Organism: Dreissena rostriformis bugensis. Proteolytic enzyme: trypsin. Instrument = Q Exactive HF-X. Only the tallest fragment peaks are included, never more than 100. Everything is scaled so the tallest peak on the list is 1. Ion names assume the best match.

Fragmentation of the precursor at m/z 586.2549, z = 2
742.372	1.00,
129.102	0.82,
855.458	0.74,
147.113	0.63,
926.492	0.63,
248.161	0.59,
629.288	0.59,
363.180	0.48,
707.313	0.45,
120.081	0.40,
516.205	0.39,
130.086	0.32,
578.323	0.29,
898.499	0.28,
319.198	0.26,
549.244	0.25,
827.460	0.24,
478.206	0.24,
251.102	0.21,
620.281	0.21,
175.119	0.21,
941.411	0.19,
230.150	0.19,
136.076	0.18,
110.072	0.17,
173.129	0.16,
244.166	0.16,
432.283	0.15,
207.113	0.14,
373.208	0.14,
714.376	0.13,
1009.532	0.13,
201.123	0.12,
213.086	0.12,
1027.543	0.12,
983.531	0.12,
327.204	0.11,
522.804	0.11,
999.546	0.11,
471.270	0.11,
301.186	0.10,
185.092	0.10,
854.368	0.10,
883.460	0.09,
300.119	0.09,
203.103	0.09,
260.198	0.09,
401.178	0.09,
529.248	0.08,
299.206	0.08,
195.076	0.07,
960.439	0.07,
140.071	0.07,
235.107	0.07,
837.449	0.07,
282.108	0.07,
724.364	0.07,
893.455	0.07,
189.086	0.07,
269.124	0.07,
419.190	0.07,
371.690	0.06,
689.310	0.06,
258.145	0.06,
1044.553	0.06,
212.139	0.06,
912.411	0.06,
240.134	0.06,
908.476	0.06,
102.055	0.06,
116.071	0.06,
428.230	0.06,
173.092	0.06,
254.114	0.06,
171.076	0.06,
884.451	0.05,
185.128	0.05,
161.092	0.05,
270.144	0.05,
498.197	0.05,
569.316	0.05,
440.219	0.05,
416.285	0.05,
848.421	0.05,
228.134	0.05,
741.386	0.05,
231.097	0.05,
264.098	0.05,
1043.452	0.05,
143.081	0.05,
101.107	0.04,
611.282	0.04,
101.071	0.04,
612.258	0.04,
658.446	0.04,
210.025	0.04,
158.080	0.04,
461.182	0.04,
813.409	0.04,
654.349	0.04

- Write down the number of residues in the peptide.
  11 residues.

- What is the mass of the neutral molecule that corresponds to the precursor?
  1170.495 Da, calculated as (m/z − 1.00728) × 2.

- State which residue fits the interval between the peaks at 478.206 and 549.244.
  The residue matching the gap of 71.038 is alanine (A), residue mass 71.037.

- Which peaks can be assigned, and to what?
  m/z 102.06: a1
m/z 120.08: immonium F
m/z 175.12: y1
m/z 203.10: a2
m/z 213.09: b2-H2O
m/z 231.10: b2
m/z 300.12: b3-H2O
m/z 363.18: y3
m/z 461.18: y4-NH3
m/z 478.21: y4
m/z 549.24: y5
m/z 620.28: y6
m/z 707.31: y7
m/z 941.41: y9

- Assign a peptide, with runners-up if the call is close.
  ETSFSAAN(+0.98)GMR, confident

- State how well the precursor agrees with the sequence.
  Error -2.0 ppm vs. calculated m/z 586.2560.

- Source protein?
  Uncharacterized protein (DPMN_176532, A0A9D4E9N2, Dreissena polymorpha), residues 391 to 401.